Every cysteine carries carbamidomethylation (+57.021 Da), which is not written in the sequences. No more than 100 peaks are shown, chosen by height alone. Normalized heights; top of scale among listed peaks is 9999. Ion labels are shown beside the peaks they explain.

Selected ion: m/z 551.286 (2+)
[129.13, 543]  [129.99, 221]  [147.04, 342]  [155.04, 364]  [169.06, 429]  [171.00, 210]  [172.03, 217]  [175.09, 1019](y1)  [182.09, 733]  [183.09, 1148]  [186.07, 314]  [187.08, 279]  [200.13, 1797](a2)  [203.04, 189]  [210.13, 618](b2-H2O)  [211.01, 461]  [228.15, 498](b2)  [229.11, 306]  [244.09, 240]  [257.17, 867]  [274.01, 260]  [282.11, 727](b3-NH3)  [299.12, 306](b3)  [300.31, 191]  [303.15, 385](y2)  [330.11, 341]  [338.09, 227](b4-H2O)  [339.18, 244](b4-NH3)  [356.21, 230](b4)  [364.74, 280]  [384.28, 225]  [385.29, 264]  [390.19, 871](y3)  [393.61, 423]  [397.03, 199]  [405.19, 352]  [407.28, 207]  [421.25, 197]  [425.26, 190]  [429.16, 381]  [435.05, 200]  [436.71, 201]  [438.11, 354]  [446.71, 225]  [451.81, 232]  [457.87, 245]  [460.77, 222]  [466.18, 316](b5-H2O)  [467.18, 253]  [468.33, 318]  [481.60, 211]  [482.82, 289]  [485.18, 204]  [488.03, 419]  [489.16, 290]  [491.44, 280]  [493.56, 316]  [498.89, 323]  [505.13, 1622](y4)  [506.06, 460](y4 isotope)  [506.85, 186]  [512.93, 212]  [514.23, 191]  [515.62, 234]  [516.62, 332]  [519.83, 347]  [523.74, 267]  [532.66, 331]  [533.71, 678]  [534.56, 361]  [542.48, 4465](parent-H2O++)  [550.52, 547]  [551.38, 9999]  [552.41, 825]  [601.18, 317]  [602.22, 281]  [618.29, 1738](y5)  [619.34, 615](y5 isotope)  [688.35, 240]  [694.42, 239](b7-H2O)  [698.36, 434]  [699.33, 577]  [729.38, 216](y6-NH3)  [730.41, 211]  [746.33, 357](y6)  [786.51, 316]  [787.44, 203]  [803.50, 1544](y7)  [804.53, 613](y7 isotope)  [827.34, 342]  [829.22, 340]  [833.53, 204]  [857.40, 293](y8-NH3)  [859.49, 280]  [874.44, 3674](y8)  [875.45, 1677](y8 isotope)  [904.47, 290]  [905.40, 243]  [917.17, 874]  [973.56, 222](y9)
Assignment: QVAGQLDSQR
Reliability: high, 99%
Also possible: nothing close
Modifications: none
Formula: C44H76N16O17
Monoisotopic mass: 1100.5574 Da
Explained intensity: 42%
Cleavages seen: 9 of 9
Order taken from the database: none

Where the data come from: The protein sample was treated with trypsin for digestion. Run on Orbitrap Fusion, fragmented with HCD. Low-resolution MS/MS; allow 0.5 m/z on fragment masses.